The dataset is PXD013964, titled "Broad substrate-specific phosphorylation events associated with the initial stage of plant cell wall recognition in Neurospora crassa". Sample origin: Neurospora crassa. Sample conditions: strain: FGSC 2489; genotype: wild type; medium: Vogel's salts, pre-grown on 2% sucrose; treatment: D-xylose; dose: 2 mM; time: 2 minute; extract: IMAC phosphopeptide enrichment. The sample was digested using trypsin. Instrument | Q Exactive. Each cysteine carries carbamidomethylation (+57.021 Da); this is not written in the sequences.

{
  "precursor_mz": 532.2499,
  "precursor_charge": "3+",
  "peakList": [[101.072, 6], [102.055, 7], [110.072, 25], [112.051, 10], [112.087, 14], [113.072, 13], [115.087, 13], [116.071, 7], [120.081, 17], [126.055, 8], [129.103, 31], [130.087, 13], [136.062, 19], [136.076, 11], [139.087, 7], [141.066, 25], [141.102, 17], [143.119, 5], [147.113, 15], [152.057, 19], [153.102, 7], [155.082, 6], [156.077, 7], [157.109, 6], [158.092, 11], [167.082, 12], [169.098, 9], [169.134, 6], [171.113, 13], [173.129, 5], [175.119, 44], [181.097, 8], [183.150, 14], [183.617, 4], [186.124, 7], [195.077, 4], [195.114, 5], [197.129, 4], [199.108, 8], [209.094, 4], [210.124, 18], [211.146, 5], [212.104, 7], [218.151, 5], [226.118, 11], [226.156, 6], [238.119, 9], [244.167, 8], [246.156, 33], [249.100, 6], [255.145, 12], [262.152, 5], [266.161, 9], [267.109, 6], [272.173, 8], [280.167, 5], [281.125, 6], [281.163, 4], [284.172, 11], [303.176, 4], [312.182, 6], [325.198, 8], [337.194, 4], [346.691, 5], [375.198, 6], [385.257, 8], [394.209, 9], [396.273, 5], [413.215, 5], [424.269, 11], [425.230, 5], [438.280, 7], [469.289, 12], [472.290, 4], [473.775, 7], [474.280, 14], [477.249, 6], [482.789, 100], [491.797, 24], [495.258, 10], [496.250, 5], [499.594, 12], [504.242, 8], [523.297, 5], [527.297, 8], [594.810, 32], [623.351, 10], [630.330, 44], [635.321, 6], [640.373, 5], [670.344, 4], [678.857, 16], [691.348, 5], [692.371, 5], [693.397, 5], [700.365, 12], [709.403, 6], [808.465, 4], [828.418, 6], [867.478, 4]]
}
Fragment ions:
- 175.119: y1
- 246.156: y2
- 375.198: y3
- 504.242: y4
- 700.365: y6
- 828.418: y7
- 594.810: y10++
- 630.330: y11++
- 678.857: y12++
- 157.109: y1-H2O
- 158.092: y1-NH3
- 670.344: y12-NH3++
- 141.066: b2-H3PO4
- 238.119: b3-H3PO4
- 499.594: precursor-H3PO4+++
- 226.118: internal PAG
- 101.072: imm Q
- 102.055: imm E
- 112.087: imm R-NH3
- 120.081: imm F
Leading candidate: GT[Phospho]PAGFRQPVEEAR
Conf.: almost certain, 99%
Modified residues: phosphorylation on T2
Molecular formula: C65H104N21O24P
Monoisotopic mass: 1593.7301 Da
Matched intensity: 29%
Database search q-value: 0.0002
Protein match: Spindle pole body component (NCU04535, Q7RY29)
Residues: 860-873
Species: Neurospora crassa
Order taken from the database: G1-T2, G5-R7, P9-V10